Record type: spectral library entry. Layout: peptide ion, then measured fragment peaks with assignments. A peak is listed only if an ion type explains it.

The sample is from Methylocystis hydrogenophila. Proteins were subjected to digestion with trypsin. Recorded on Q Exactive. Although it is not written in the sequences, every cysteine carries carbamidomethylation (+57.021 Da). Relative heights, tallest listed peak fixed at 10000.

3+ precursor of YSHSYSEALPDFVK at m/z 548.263
605.329|10000 <y(5)>;
136.076|4668 <immonium Y>;
360.155|3713 <int(PDF)>;
925.364|3494 <b(8)>;
303.168|2583 <y(5)(2+)>;
147.113|1677 <y(1)>;
854.328|1637 <b(7)>;
120.081|1450 <immonium F>;
393.250|1292 <y(3)>;
459.224|1178 <int(PDFV)>;
129.102|1104 <y(1)-18>;
620.251|1093 <b(5)-18>;
130.086|1005 <y(1)-17>;
718.415|959 <y(6)>;
907.357|927 <b(8)-18>;
508.278|917 <y(4)>;
789.451|872 <y(7)>;
388.161|756 <b(3)>;
475.190|730 <b(4)>;
251.103|673 <b(2)>;
707.277|619 <b(6)-18>
How sure: confident

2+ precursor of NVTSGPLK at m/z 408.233
186.124|10000 <a(2)>;
602.351|6318 <y(6)>;
72.081|2864 <immonium V>;
214.118|1926 <b(2)>;
74.061|1571 <immonium T>;
501.304|1504 <y(5)>;
86.097|1342 <immonium L/I>;
414.271|1284 <y(4)>;
84.081|1220 <immonium K-17>;
147.113|1127 <y(1)>;
129.102|1074 <y(1)-18>;
127.087|871 <int(GP-28)>;
357.249|737 <y(3)>;
87.056|735 <a(1)>;
130.087|634 <y(1)-17>;
70.066|595 <immonium P>;
155.082|363 <int(GP)>;
584.341|317 <y(6)-18>;
242.113|177 <int(SGP)>;
173.129|161 <int(VT-28)>;
315.165|144 <b(3)>;
342.211|138 <y(7)-18(2+)>;
201.124|120 <int(VT)>;
260.196|117 <y(2)>;
701.422|111 <y(7)>
How sure: confident

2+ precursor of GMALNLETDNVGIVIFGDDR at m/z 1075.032
991.520|10000 <y(9)>;
1420.707|7500 <y(13)>;
609.263|6338 <y(5)>;
1549.752|6260 <y(14)>;
821.414|5786 <y(7)>;
722.347|5537 <y(6)>;
260.106|5049 <b(3)>;
290.146|4558 <y(2)>;
462.194|3459 <y(4)>;
1204.631|3257 <y(11)>;
1319.658|3074 <y(12)>;
1776.877|2798 <y(16)>;
470.206|2788 <b(5)-17>;
1662.836|2769 <y(15)>;
189.069|2451 <b(2)>;
175.119|2229 <y(1)>;
1090.589|2047 <y(10)>;
583.292|1545 <b(6)-17>;
228.134|1382 <int(LN)>;
600.320|1274 <b(6)>;
1531.744|1239 <y(14)-18>;
934.500|1058 <y(8)>;
712.331|1028 <b(7)-17>;
299.171|967 <int(ALN)>;
161.074|958 <a(2)>;
373.190|827 <b(4)>;
487.233|822 <b(5)>;
1158.549|792 <b(11)>;
1141.525|646 <b(11)-17>;
345.195|637 <a(4)>;
405.173|633 <y(3)>;
1403.670|529 <y(13)-17>;
729.354|490 <b(7)>;
185.128|469 <int(AL)>;
200.140|464 <int(LN-28)>;
357.177|415 <int(NLE)>;
341.218|393 <int(LNL)>;
1402.693|374 <y(13)-18>;
1140.538|369 <b(11)-18>;
711.343|363 <b(7)-18>;
1042.460|363 <b(10)-17>;
572.319|352 <a(6)>;
592.239|340 <y(5)-17>;
157.133|312 <int(AL-28)>;
813.384|311 <b(8)-17>
How sure: confident

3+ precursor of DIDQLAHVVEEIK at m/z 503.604
201.123|10000 <a(2)>;
640.846|2170 <y(11)(2+)>;
244.093|2064 <int(DQ)>;
147.113|1473 <y(1)>;
260.197|1089 <y(2)>;
229.119|999 <b(2)>;
130.086|928 <y(1)-17>;
853.478|844 <y(7)>;
129.103|820 <y(1)-18>;
243.134|798 <int(EI)>;
924.517|779 <y(8)>;
574.821|721 <y(10)-17(2+)>;
716.420|680 <y(6)>;
215.139|649 <int(EI-28)>;
357.177|617 <int(IDQ)>;
617.351|570 <y(5)>;
427.242|568 <y(7)(2+)>;
157.134|504 <int(LA-28)>;
519.301|490 <y(9)(2+)>;
462.761|433 <y(8)(2+)>;
110.071|414 <immonium H>;
185.129|402 <int(LA)>;
892.446|391 <b(8)>;
1037.591|320 <y(9)>;
518.281|266 <y(4)>;
574.329|265 <y(10)-18(2+)>;
389.241|251 <y(3)>;
371.229|157 <y(3)-18>
How sure: confident